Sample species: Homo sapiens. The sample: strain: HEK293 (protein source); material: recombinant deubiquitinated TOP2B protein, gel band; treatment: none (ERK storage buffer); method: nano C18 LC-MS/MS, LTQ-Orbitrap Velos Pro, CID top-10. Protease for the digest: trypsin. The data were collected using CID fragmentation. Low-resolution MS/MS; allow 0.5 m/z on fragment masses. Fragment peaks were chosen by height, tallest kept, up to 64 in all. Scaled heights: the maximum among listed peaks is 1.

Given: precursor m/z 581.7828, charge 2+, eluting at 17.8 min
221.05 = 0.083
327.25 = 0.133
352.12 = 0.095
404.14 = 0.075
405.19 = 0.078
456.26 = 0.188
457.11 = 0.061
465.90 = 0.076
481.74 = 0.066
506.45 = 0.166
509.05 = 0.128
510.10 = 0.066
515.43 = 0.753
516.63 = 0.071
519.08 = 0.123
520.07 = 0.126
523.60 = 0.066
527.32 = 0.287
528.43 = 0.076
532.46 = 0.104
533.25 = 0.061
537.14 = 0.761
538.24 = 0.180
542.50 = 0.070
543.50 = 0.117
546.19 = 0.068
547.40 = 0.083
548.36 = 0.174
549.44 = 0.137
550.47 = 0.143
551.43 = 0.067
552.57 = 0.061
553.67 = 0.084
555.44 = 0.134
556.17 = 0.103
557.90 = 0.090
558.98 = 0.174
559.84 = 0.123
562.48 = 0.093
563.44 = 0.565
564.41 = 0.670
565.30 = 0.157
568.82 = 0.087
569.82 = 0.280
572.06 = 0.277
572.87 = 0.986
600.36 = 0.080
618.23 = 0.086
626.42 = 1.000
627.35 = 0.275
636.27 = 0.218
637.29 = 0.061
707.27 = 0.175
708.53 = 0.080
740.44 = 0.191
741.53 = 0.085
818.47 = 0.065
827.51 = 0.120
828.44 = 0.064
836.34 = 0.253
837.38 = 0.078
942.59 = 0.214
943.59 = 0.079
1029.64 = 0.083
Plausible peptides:
1. KVVEAVNSDSD (near certain)
Theoretical neutral mass: 1161.5513 Da
Intensity explained: 56%
Backbone bonds with an ion: 8 of 10
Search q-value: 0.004
Neutral mass: 1161.551 Da
Termini: one end was not made by the enzyme
Ions assigned: 221.05 y2, 327.25 b3, 405.19 y4-H2O, 456.26 b4, 457.11 b4 13C, 515.43 b10++, 527.32 b5, 528.43 b5 13C, 537.14 y5, 538.24 y5 13C, 572.87 parent-H2O++, 618.23 y6-H2O, 626.42 b6, 627.35 b6 13C, 636.27 y6, 637.29 y6 13C, 707.27 y7, 740.44 b7, 741.53 b7 13C, 818.47 y8-H2O, 827.51 b8, 828.44 b8 13C, 836.34 y8, 837.38 y8 13C, 942.59 b9, 943.59 b9 13C, 1029.64 b10